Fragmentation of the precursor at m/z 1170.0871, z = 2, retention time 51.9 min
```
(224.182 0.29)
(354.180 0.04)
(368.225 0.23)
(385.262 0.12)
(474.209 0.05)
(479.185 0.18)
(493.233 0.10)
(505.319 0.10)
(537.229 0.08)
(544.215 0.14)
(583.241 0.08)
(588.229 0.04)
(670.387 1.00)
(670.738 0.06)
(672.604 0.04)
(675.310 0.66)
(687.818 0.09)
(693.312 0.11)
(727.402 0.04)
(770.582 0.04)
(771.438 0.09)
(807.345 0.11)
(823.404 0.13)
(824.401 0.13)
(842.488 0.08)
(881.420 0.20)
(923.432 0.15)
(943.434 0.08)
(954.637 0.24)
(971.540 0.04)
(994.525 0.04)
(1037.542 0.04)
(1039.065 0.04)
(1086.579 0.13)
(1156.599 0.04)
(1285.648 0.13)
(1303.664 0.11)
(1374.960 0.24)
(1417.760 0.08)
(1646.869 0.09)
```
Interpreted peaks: y3 +PIR (385.262), y6 +PTS (670.387), y7 +T (771.438), y8 +A (842.488), y11 +ADQ (1156.599), y12 +F (1303.664), y15 +MVL (1646.869), b5 (479.185), b7 +TI (693.312), b9 +MV (923.432), y3-NH3 (368.225), y12-H2O (1285.648), b7-H2O (675.310)
Sequences that fit:
#1 (carb)-GAGSYTIMVLFADQATPTSPIR (prob. 35%)

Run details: The specimen is from Ovis aries. The protein sample was treated with trypsin for digestion. MS/MS acquired on timsTOF Pro.